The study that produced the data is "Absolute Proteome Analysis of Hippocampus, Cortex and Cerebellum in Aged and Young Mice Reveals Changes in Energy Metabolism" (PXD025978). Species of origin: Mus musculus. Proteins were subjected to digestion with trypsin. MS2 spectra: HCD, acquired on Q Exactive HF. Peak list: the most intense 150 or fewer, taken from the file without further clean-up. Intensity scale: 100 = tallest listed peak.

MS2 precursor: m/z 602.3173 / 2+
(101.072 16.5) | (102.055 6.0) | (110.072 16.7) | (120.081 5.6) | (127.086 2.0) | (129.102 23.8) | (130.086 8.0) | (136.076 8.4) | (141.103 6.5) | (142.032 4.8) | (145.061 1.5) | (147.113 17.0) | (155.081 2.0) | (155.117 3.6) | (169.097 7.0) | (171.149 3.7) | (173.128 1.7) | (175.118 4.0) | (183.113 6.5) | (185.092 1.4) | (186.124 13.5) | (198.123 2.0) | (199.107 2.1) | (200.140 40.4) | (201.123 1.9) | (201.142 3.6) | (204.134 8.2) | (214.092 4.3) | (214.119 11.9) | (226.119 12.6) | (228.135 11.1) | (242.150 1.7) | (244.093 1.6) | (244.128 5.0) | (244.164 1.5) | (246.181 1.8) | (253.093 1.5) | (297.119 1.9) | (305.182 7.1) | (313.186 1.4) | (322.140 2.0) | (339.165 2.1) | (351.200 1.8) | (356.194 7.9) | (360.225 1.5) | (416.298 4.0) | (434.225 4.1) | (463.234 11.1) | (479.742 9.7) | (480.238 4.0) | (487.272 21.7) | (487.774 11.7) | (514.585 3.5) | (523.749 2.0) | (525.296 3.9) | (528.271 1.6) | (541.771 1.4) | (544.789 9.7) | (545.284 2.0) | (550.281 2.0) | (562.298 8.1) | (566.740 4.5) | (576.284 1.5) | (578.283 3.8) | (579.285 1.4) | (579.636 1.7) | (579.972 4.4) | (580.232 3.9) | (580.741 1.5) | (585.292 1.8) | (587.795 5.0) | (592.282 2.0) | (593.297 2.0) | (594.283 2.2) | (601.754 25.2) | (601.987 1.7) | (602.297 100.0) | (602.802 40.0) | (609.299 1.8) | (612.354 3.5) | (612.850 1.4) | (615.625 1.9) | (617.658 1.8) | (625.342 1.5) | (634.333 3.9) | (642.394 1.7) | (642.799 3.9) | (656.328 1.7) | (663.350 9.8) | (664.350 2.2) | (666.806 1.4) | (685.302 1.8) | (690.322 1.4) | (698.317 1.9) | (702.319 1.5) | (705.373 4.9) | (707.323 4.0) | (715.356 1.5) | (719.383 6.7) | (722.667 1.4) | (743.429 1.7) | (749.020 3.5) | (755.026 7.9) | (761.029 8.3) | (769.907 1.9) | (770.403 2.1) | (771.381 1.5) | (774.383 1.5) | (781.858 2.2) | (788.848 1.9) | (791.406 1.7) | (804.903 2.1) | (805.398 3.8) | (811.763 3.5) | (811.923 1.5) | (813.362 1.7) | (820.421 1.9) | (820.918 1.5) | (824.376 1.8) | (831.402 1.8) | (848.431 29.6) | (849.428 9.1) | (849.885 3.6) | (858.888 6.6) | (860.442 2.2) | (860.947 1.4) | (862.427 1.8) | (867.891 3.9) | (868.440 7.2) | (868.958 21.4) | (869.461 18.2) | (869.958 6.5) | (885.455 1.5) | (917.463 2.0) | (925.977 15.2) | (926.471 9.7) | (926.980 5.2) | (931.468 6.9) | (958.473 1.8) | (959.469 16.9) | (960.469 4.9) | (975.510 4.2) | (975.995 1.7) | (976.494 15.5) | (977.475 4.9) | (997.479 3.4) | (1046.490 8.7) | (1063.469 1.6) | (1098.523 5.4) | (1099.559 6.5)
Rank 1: NLQGQTVCNVK
Estimated probability: 90%
Modifications: none
Formula: C49H86N16O17S
Monoisotopic mass: 1202.6078 Da
Matched intensity: 27%
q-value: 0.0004
Stretches of unproven order: N1-L2
Peak annotations: 200.140 = a2, 848.431 = y8, 129.102 = y1-H2O, 147.113 = y1, 959.469 = y9-NH3, 101.072 = imm. Q, 976.494 = y9, 228.135 = b2, 463.234 = y4, 663.350 = y6, 479.742 = y9-H2O(2+), 849.428 = y8 13C, 562.298 = y5, 130.086 = y1-NH3, 356.194 = b3, 960.469 = y9-NH3 13C, 201.142 = a2 13C, 664.350 = y6 13C, 339.165 = b3-NH3, 831.402 = y8-NH3, 246.181 = y2, 958.473 = y9-H2O, 791.406 = y7, 360.225 = y3, 774.383 = y7-NH3